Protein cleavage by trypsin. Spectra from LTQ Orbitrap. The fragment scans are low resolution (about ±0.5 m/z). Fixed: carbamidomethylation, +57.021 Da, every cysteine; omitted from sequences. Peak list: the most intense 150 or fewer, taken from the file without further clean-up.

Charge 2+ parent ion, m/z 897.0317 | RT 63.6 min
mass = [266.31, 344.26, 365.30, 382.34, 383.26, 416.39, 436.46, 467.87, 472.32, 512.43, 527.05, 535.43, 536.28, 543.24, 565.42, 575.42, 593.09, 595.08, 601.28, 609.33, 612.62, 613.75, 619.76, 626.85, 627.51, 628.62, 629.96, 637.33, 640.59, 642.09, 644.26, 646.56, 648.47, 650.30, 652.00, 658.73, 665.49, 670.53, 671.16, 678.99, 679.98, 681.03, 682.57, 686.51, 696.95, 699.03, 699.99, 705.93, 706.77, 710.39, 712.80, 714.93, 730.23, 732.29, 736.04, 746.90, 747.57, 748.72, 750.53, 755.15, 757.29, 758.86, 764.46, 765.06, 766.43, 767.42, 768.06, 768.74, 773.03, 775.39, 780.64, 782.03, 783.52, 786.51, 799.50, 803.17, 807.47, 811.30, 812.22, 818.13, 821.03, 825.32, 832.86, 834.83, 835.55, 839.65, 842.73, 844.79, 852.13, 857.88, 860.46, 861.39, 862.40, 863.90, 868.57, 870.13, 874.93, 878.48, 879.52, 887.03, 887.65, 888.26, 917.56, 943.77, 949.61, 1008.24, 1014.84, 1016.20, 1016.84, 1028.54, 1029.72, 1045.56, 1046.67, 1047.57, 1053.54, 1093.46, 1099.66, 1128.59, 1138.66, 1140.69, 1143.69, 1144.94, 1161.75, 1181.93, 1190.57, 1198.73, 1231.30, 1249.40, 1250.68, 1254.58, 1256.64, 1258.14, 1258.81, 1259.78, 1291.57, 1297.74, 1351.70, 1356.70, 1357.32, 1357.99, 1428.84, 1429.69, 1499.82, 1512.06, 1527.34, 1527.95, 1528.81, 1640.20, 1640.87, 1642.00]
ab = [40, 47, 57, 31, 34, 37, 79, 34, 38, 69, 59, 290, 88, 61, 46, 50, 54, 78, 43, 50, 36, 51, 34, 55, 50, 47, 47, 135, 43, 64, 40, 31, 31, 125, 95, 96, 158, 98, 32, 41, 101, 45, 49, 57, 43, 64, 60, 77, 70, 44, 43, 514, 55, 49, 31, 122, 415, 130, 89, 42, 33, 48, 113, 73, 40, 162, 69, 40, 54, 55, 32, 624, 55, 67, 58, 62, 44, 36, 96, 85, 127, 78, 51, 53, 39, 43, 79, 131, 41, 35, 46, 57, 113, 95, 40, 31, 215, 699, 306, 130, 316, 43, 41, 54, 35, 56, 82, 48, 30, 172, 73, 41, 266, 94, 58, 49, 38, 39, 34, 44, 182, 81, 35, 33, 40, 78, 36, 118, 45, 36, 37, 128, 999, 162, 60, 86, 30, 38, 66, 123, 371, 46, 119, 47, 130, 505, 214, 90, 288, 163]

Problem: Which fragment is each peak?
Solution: y2 266.31, y3 365.30, y4 436.46, y5 535.43, y6 650.30, y9 949.61, y10 1046.67, y14 2+ 782.03, b3 344.26, b6 747.57, b7 844.79, b9 1014.84, b10 1143.69, b11 1258.81, b12 1357.99, b13 1428.84, b13 2+ 714.93, b14 1527.95, b14 2+ 764.46, b15 1640.87, b15 2+ 821.03, prec-H2O 2+ 887.65, y5 isotope 536.28, b6 isotope 748.72, y10 isotope 1047.57, b11 isotope 1259.78, b13 isotope 1429.69, b14 isotope 1528.81, b15 isotope 1642.00

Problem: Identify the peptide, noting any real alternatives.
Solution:
1) TELLQR[Label:13C(6)]PGIEDVAVLK[Label:13C(6)]	firm

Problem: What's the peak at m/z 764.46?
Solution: The peak at m/z 764.46 is assigned to b14 2+, which represents the first 14 residues (TELLQRPGIEDVAV), charge 2+.

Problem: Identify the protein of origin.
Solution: Early endosome antigen 1 (Eea1, Q8BL66), residues 212 to 227.